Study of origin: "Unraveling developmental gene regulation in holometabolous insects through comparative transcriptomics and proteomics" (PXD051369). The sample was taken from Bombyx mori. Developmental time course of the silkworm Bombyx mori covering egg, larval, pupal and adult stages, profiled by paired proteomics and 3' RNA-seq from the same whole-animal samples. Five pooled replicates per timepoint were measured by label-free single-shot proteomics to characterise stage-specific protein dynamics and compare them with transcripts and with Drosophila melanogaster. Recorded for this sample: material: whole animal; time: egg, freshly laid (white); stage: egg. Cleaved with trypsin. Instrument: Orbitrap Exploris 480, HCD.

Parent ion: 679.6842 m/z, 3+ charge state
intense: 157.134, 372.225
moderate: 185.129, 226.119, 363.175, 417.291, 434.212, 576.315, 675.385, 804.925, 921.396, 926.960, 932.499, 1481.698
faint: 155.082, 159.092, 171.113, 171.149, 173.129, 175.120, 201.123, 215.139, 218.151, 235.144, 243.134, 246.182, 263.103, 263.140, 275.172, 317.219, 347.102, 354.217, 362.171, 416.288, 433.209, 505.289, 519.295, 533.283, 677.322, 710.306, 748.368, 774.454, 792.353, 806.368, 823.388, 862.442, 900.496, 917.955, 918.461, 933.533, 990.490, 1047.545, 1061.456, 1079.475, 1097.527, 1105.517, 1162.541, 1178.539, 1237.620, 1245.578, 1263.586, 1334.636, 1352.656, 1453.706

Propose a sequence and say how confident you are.
ALEDYRIEN[+0.9840]GTVVGFPGAK
Est. probability: 99%

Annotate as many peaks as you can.
155.082: int(PG), 157.134: a2, 185.129: b2, 201.123: y2-NH3, 215.139: int(LE-CO), 218.151: y2, 226.119: int(PGA), 243.134: int(LE), 275.172: y3, 354.217: y4-H2O, 372.225: y4, 519.295: y5, 576.315: y6, 675.385: y7, 748.368: b6, 774.454: y8, 804.925: y15^2+, 862.442: y16^2+, 917.955: y17-H2O^2+, 918.461: y17-H2O^2+ M+1, 926.960: y17^2+, 990.490: b8, 1047.545: y11, 1105.517: b9, 1162.541: b10, 1245.578: b11-H2O, 1263.586: b11

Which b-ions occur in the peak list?
b2, b6, b8, b9, b10 and b11.

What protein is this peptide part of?
glutamate dehydrogenase [NAD(P)(+)] (692939, Q2F5R4), residues 343 to 361.